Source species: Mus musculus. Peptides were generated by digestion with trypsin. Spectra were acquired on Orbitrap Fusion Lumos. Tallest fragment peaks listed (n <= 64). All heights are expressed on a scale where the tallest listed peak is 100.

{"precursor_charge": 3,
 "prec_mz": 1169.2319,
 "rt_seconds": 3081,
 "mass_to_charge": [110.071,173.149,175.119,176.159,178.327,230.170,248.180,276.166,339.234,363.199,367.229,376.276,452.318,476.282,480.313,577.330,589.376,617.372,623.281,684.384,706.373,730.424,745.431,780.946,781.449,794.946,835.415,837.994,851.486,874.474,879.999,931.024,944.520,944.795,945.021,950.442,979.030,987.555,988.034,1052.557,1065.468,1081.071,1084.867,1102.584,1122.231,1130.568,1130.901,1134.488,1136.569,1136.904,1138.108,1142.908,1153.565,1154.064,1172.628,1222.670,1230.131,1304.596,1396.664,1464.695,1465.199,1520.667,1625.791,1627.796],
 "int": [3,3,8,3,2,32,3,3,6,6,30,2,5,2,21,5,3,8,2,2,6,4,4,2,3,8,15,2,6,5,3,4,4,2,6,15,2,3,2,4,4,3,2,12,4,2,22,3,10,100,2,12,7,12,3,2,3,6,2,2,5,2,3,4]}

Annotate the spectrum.
175.119,y1 +R
276.166,y2 +T
363.199,y3 +S
476.282,y4 +I
577.330,y5 +T
706.373,y6 +E
835.415,y7 +E
950.442,y8 +D
1065.468,y9 +D
367.229,b1 +(tmt)-H
480.313,b2 +I
617.372,b3 +H
745.431,b4 +Q
874.474,b5 +E
987.555,b6 +L
1102.584,b7 +D
730.424,b8^2 +K(tmt)
794.946,b9^2 +E
851.486,b10^2 +L
879.999,b11^2 +G
944.520,b12^2 +E
988.034,b13^2 +S
1052.557,b14^2 +E
1081.071,b15^2 +G
1134.488,y10-H3PO4
1304.596,y12-H3PO4
1520.667,y14-H3PO4
1153.565,y19-H3PO4^2
1464.695,y24-H3PO4^2
979.030,b13-H2O^2
339.234,a1
452.318,a2
589.376,a3
1136.569,prec-H3PO4^3
110.071,imm H
230.170,intact tag
945.021,b12^2 13C
1154.064,y19-H3PO4^2 13C
1465.199,y24-H3PO4^2 13C

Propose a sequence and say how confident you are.
(tmt)-HIHQELDK(tmt)ELGESEGLS(ph)DDEETISTR
Confidence: 0.99

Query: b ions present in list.
b1, b2, b3, b4, b5, b6, b7, b8, b9, b10, b11, b12, b13, b14 and b15.